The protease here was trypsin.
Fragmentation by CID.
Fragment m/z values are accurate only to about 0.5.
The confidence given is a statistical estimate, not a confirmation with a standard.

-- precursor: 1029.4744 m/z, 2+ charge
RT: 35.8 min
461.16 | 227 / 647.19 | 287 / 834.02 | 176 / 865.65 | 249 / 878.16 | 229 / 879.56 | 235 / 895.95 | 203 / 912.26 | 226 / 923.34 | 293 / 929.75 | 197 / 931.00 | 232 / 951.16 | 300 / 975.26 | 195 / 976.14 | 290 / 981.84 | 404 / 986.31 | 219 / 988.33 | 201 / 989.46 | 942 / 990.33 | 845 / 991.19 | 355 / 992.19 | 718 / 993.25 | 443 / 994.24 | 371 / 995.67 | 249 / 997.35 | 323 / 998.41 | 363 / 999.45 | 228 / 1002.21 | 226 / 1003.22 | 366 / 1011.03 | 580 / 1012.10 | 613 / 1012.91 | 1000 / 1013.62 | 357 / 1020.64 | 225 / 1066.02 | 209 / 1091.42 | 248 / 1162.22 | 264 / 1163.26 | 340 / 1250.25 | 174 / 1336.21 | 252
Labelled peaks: y5 461.16, y7 +SV 647.19, y10 +DTE 992.19, y12 +GI 1162.22, y14 +SS 1336.21, y18++ 929.75, b8 895.95, b10 +GI 1066.02, y10-NH3 975.26, b8-H2O 878.16, b11-H2O 1163.26, y10 iso1 993.25
Top hit: AQEVM(ox)M(ox)SSGIDTESVATAAK (fairly confident, 90%)
Modifications: oxidation on M5 and oxidation on M6; Formula: C82H140N22O35S2; Calculated mass: 2056.9293 Da; Order not fixed by the main ion series: A1-Q2, E3-M6, G9-I10, D11-E13, S14-V15, A16-K20